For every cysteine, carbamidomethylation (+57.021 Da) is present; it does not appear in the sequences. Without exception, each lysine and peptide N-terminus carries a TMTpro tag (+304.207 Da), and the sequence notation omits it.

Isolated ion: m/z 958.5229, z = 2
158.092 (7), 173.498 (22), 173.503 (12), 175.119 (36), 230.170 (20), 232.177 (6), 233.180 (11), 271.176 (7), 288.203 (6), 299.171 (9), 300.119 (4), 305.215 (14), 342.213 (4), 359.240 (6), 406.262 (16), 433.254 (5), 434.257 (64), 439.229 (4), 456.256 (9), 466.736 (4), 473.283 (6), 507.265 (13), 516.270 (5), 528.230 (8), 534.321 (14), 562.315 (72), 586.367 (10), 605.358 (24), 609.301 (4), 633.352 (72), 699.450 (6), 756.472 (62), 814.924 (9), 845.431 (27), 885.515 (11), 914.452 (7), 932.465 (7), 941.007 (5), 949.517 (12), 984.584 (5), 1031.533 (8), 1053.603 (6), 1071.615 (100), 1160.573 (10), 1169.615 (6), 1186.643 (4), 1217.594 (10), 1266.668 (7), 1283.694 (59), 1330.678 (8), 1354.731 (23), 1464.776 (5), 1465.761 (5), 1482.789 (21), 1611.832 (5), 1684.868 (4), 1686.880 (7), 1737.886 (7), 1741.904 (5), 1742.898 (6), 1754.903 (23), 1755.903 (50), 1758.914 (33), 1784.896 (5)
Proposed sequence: EQAPDSVEGLLNALR, probability 0.99
Calculated monoisotopic mass: 1915.0335 Da
Share of listed intensity explained: 75%
Bonds covered: 14 of 14
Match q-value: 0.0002
Organism: Rattus norvegicus
Observed mass: 1915.031 Da
Residues whose order the peaks leave open: none
Annotation: y1+ 175.12 | y2+ 288.20 | y3+ 359.24 | y4+ 473.28 | y5+ 586.37 | y6+ 699.45 | y7+ 756.47 | y8+ 885.52 | y9+ 984.58 | y10+ 1071.62 | y11+ 1186.64 | y12+ 1283.69 | y13+ 1354.73 | y14+ 1482.79 | b1+ 434.26 | b2+ 562.32 | b3+ 633.35 | b5+ 845.43 | b6+ 932.47 | b7+ 1031.53 | b8+ 1160.57 | b9+ 1217.59 | b10+ 1330.68 | y1-NH3+ 158.09 | y2-NH3+ 271.18 | y3-NH3+ 342.21 | y4-NH3+ 456.26 | y10-H2O+ 1053.60 | y11-NH3+ 1169.62 | y12-NH3+ 1266.67 | y14-H2O+ 1464.78 | y14-NH3+ 1465.76 | b6-H2O+ 914.45 | b13-NH3+ 1611.83 | a1+ 406.26 | a2+ 534.32 | a3+ 605.36 | precursor-H2O++ 949.52 | internal LNA 299.17 | internal PDS 300.12 | internal PDSVE 528.23 | whole tag 305.22

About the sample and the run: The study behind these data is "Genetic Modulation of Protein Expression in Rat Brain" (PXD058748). This one is from Rattus norvegicus. Sample details: material: whole brain. The peptides come from proteins digested with trypsin. Mass spectrometer Orbitrap Fusion, fragmentation HCD.